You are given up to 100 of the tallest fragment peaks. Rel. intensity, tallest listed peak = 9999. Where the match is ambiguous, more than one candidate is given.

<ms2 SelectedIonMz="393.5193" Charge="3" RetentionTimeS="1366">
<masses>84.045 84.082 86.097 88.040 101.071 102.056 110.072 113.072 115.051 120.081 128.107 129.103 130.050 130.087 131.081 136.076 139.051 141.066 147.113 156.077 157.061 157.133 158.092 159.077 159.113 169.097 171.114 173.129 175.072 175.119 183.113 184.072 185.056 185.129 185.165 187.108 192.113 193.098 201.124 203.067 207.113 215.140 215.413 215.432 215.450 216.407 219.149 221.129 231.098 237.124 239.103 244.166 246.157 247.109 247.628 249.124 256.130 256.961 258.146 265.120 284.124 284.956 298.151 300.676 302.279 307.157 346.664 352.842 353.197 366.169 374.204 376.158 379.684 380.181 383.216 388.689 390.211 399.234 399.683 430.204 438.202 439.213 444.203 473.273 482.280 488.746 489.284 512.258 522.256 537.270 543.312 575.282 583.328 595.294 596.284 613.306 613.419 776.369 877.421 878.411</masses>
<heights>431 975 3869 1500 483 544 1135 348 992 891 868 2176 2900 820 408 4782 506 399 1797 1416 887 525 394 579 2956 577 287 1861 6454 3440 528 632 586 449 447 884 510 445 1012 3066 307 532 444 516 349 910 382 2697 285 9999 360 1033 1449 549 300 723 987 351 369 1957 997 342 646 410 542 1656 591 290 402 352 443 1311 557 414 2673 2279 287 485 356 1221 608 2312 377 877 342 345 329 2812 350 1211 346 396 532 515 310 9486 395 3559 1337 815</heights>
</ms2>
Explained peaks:
* 84.045 = E-18 immonium
* 88.040 = a1
* 102.056 = E immonium
* 110.072 = H immonium
* 136.076 = Y immonium
* 158.092 = y1-17
* 159.113 = internal SV-28
* 169.097 = internal SV-18
* 173.129 = internal VT-28
* 175.072 = a2
* 175.119 = y1
* 183.113 = internal VT-18
* 185.056 = b2-18
* 187.108 = internal SV
* 192.113 = y3^2
* 201.124 = internal VT
* 203.067 = b2
* 231.098 = internal TE
* 237.124 = internal TY-28
* 246.157 = y2
* 247.109 = internal TY-18
* 247.628 = y4-18^2
* 265.120 = internal TY
* 284.124 = b3-18
* 298.151 = y5-18^2
* 307.157 = y5^2
* 366.169 = internal TYT
* 379.684 = y6-18^2
* 383.216 = y3
* 388.689 = y6^2
* 430.204 = y7-18^2
* 439.213 = y7^2
* 488.746 = y8^2
* 512.258 = y4
* 595.294 = y5-18
* 596.284 = y5-17
* 613.306 = y5
* 776.369 = y6
* 877.421 = y7
Candidates:
1) DSVTYTEHAR: secure, 99%
Calculated mass: 1177.5364 Da
Error: -0.2 ppm
Explained intensity: 63%
Order not fixed by the main ion series: D1-S2

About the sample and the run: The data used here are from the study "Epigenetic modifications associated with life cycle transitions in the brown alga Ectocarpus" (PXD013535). The material is from Ectocarpus siliculosus. Proteins were digested with trypsin. Tandem mass spectra were obtained on Q Exactive HF-X by means of HCD fragmentation.